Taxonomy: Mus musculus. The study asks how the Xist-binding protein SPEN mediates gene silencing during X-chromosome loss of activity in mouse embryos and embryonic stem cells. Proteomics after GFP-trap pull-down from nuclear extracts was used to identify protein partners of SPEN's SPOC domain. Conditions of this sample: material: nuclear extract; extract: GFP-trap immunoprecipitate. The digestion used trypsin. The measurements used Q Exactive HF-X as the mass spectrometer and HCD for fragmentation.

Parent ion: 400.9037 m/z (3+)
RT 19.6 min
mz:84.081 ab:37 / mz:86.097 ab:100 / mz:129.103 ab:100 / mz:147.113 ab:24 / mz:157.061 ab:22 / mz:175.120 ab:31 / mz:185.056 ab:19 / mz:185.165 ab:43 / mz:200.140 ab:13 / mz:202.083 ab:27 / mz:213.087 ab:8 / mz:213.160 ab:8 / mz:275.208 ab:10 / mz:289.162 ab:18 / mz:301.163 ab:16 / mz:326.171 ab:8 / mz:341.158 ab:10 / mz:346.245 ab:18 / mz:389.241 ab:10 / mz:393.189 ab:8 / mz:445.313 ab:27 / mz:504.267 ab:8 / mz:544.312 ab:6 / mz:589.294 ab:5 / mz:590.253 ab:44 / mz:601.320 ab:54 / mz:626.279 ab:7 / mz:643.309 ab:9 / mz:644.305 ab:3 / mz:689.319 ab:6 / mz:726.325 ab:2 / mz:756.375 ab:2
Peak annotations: {"y1": 147.113, "y2": 275.208, "y3": 346.245, "y4": 445.313, "y10(2+)": 544.312, "b6": 643.309, "y1-H2O": 129.103, "b6-NH3": 626.279, "imm K-NH3": 84.081, "imm L/I": 86.097}
First choice: IKDDNGLVAKK (high, 99%)
Mass error: +1.6 ppm | Explained intensity: 48% | Bond coverage: 6 of 10 | Protein: Twinkle mtDNA helicase (Twnk, Q8CIW5) | Residues: 642-652 | Organism: Mus musculus | Observed mass: 1199.689 Da